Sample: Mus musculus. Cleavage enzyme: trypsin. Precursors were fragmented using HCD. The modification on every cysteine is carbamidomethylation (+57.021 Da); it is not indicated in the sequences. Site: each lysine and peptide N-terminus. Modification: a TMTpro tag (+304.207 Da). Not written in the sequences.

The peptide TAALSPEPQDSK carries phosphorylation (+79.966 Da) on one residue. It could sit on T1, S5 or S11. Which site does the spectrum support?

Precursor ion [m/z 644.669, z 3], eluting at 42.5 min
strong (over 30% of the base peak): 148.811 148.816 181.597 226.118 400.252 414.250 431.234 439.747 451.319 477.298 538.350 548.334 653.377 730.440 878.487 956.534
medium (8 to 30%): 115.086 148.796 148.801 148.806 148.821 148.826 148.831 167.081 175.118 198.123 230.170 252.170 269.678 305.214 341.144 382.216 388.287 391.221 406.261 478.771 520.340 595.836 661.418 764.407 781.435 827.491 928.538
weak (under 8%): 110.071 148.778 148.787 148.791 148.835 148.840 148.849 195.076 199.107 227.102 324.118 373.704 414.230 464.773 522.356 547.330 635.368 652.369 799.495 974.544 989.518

S5 bears the modification, and the peptide is TAALS[Phospho]PEPQDSK. It is S5, and not T1, that fits b2 at 477.298, b3 at 548.334 and b4 at 661.418. Supporting ion data: y5++ at 439.747, y2 at 538.350 and y3 at 653.377. Fit: S5, not S11.

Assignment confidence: confident, 99%
Matched peaks: {"198.123": "int(PQ-CO)", "199.107": "int(PE-CO)", "226.118": "int(PQ)", "227.102": "int(PE)", "269.678": "y2++", "305.214": "cleaved tag", "341.144": "int(PQD)", "382.216": "y4-H2O++", "391.221": "y4++", "406.261": "b1", "431.234": "y5-NH3++", "439.747": "y5++", "451.319": "y1", "477.298": "b2", "520.340": "a3", "538.350": "y2", "548.334": "b3", "635.368": "y3-H2O", "653.377": "y3", "661.418": "b4", "730.440": "b5-H3PO4", "764.407": "y4-NH3", "781.435": "y4", "827.491": "b6-H3PO4", "878.487": "y5", "956.534": "b7-H3PO4", "989.518": "y6-H2O"}